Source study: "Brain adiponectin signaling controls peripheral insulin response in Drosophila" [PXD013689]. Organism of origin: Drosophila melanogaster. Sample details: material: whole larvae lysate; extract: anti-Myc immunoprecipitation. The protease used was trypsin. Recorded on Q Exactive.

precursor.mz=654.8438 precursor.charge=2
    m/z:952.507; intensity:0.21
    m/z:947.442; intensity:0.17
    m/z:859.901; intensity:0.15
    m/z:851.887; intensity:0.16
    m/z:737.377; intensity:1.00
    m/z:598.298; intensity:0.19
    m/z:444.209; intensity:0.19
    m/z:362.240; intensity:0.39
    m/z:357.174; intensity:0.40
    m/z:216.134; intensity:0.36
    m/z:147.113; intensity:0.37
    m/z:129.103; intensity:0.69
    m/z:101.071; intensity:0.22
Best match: IDQSKPYDSKK, probability 0.99
Calculated monoisotopic mass: 1307.6721 Da
Error: +0.7 ppm
Bonds covered: 6 of 10
Precursor neutral mass: 1307.673 Da
Residues whose order the peaks leave open: D2-Q3, P6-D8, S9-K10
Fragment assignments: 147.113 -> y1 | 362.240 -> y3 | 737.377 -> y6 | 952.507 -> y8 | 598.298 -> y10²⁺ | 357.174 -> b3 | 444.209 -> b4 | 947.442 -> b8 | 129.103 -> y1-H2O | 216.134 -> int. SK | 101.071 -> imm. Q